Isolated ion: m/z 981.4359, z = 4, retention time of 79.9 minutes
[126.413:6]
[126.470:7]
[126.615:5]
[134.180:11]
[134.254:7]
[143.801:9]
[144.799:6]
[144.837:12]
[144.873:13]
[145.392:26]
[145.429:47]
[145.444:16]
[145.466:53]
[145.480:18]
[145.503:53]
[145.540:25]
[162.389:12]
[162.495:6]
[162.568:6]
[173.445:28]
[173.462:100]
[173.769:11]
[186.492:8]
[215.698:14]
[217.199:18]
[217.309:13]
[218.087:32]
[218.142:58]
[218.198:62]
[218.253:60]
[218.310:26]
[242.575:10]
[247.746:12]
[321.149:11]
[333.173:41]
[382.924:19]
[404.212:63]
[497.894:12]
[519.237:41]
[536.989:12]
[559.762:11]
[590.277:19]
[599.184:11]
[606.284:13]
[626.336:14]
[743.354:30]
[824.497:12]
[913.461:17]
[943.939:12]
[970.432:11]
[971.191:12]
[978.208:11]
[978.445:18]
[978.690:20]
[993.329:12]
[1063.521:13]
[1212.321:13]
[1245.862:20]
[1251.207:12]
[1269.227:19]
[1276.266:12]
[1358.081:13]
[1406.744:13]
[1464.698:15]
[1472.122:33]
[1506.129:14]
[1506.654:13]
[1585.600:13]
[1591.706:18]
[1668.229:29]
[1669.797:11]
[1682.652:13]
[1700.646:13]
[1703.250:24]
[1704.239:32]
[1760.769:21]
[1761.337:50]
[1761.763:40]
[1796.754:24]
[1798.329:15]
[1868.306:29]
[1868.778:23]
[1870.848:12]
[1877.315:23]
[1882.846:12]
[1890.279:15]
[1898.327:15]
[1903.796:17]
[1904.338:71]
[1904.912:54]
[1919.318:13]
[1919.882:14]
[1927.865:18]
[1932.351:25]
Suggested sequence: TAMSTPHVAEPAENEHDEQDENGAEASAELRADAMAK (60%)
Neutral mass: 3921.714 Da
Peak identities:
404.212	z_4
519.237	z_5
333.173	z_3
743.354	c_7
1703.250	c_32^2+
1760.769	c_33^2+
590.277	z_6
1269.227	z_36^3+
913.461	c_9
1506.129	z_28^2+

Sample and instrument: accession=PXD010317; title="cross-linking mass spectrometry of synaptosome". Derived from Mus musculus. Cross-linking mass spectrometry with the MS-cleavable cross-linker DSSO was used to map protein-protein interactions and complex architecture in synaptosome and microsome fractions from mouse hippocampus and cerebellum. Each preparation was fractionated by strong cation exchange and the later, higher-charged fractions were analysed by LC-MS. Sample details: run type: fraction series; strain: C57BL/6; material: cerebellum; extract: synaptosome fraction; treatment: DSSO cross-linking; fraction: SCX fraction 19. Cleaved with trypsin. Tandem mass spectra were obtained on LTQ Orbitrap Elite by means of ETD fragmentation.